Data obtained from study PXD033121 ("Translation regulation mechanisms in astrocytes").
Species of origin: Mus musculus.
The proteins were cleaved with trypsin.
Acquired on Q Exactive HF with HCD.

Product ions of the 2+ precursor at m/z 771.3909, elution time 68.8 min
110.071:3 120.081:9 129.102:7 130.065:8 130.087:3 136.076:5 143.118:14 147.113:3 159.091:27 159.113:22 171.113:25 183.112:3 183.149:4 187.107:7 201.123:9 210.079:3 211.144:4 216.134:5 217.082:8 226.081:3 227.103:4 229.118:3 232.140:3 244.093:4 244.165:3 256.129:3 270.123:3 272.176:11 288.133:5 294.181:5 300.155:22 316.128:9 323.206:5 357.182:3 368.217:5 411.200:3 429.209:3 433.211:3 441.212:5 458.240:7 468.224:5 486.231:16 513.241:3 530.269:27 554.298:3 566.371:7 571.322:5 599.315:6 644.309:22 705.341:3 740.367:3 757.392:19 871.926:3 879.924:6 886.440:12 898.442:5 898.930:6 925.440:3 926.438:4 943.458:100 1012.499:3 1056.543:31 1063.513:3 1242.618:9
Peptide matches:
1. GLEWIGEINPSNGR 99%
Mods: none
Calculated mass: 1540.7634 Da
Share of listed intensity explained: 66%
Backbone bonds with an ion: 10 of 13
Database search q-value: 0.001
Precursor neutral mass: 1540.767 Da
Cleavage: one end was not made by the enzyme
Residues whose order the peaks leave open: G1-L2, S11-N12, G13-R14
Labelled peaks:
143.118: a2
159.091: imm. W
171.113: b2
232.140: y2
288.133: internal EW-CO
300.155: b3
316.128: internal EW
411.200: internal LEW-H2O
429.209: internal LEW
433.211: y4
458.240: a4
468.224: b4-H2O
486.231: b4
513.241: y5-NH3
530.269: y5
571.322: a5
599.315: b5
644.309: y6
740.367: y7-NH3
757.392: y7
886.440: y8
925.440: y9-H2O
926.438: y9-NH3
943.458: y9
1012.499: b9
1056.543: y10
1242.618: y11